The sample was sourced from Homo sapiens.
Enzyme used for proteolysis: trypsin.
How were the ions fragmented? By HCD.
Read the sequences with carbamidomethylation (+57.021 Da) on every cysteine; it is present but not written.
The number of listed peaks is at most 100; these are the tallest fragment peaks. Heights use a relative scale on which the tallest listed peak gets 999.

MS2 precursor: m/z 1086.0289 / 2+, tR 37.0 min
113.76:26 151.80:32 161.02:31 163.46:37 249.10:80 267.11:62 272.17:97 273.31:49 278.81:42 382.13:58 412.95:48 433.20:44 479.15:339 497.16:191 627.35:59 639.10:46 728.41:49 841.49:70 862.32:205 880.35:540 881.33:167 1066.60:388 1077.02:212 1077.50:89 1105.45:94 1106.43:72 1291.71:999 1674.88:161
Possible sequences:
1) EHDDPTGQPGAPQLTQNIPR, 90%
Modified residues: none; Elemental formula: C91H143N29O33; Calculated mass: 2170.0403 Da; Explained intensity: 86%; Cleavages seen: 9 of 19; From protein: Zinc finger protein 488 (ZNF488, Q96MN9); Position in protein: 121-140; Species: Homo sapiens; Observed mass: 2170.043 Da
Ions assigned: 249.10 (b2-H2O) | 267.11 (b2) | 272.17 (y2) | 382.13 (b3) | 479.15 (b4-H2O) | 497.16 (b4) | 627.35 (y5) | 728.41 (y6) | 841.49 (y7) | 862.32 (b8-H2O) | 880.35 (b8) | 1066.60 (y9) | 1077.02 (prec-H2O++) | 1077.50 (prec-NH3++) | 1105.45 (b11) | 1291.71 (y12) | 1674.88 (y16)